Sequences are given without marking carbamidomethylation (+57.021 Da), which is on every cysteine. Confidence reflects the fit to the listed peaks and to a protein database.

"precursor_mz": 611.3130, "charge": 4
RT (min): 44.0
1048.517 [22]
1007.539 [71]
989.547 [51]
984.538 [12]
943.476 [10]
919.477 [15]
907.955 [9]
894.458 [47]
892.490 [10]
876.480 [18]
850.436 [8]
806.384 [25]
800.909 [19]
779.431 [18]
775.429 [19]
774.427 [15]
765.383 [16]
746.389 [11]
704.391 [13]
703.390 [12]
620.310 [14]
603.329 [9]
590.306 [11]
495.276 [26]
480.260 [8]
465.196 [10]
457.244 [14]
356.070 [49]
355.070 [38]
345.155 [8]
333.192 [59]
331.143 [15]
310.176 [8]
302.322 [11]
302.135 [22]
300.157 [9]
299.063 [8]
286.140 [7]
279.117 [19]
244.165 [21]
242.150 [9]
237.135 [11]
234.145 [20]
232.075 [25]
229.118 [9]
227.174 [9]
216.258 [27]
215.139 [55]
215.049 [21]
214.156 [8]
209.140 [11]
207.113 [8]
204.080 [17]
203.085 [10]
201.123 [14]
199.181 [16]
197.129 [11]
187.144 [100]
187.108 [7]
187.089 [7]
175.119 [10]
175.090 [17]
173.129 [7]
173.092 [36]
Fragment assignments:
* 234.15 = y2
* 175.09 = y3(2+)
* 765.38 = y13(2+)
* 800.91 = y14(2+)
* 850.44 = y15(2+)
* 907.96 = y16(2+)
* 943.48 = y17(2+)
* 203.09 = b2
* 331.14 = b3
Candidate: AMQLLADVAYQVRPHSLAEDSK, 90%
PTMs: none | Molecular formula: C106H172N30O34S | Monoisotopic mass: 2441.2373 Da | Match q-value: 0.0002 | Neutral mass: 2441.223 Da | Order taken from the database: A1-M2, Y10-E19, S21-K22

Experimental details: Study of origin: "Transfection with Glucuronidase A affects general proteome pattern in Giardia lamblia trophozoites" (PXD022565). Species sampled: Giardia duodenalis assemblage B. Experimental condition: strain: WBC6; material: trophozoites; genotype: wild type (untransfected); medium: modified TYI-S-33. Protein cleavage by trypsin. Recorded with HCD fragmentation (instrument: Q Exactive HF).